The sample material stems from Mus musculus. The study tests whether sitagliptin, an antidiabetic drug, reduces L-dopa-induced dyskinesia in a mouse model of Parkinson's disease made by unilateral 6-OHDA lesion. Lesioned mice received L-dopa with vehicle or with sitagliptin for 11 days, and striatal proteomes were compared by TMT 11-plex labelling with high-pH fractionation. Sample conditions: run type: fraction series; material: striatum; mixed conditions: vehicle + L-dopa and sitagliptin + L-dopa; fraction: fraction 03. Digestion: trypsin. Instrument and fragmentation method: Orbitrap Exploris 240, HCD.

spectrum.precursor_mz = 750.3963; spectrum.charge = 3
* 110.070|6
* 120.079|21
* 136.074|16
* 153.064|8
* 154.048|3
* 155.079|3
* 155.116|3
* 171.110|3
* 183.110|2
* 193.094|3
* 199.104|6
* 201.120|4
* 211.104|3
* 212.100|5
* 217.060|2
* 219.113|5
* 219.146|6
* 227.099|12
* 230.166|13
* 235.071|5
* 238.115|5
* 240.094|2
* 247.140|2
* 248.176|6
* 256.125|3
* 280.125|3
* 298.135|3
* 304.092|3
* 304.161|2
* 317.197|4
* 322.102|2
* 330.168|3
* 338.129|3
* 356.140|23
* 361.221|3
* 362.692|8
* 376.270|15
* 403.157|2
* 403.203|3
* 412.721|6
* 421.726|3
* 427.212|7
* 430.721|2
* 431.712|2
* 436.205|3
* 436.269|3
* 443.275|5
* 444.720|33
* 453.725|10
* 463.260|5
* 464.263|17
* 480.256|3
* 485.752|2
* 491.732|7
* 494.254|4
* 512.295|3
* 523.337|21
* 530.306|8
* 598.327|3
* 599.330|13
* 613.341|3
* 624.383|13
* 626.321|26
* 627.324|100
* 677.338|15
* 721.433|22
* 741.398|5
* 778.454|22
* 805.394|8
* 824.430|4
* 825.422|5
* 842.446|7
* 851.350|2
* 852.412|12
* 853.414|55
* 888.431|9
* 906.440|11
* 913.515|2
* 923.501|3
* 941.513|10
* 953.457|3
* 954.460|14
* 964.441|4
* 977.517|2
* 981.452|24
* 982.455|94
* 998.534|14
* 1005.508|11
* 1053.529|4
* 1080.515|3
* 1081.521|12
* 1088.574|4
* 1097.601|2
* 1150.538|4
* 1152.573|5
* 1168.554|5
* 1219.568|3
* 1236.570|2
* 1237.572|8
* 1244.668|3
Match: (tmt)-VNSM(ox)QTVFVGYGPTFK(tmt) 0.99
Molecular formula: C98[13C]8H163N21[15N]2O28S
Calculated monoisotopic mass: 2248.1968 Da
Precursor mass error: -13.2 ppm
Intensity explained: 30%
Protein match: Autotaxin (Enpp2, Q9R1E6)
Taxon: Mus musculus
Neutral mass: 2248.167 Da
Residues the ladder does not order: V1-N2
Peak identities:
- 376.270: y1
- 523.337: y2
- 624.383: y3
- 721.433: y4
- 361.221: y4²⁺
- 778.454: y5
- 941.513: y6
- 998.534: y7
- 1097.601: y8
- 1244.668: y9
- 443.275: b2
- 530.306: b3
- 677.338: b4
- 805.394: b5
- 906.440: b6
- 1005.508: b7
- 1152.573: b8
- 923.501: y6-H2O
- 512.295: b3-H2O
- 613.341: b4-CH4SO
- 741.398: b5-CH4SO
- 842.446: b6-CH4SO
- 888.431: b6-H2O
- 1088.574: b8-CH4SO
- 977.517: a7
- 238.115: int(GPT-H2O)
- 256.125: int(GPT)
- 304.161: int(FVG)
- 120.079: Imm-F
- 136.074: Imm-Y
- 230.166: cleaved tag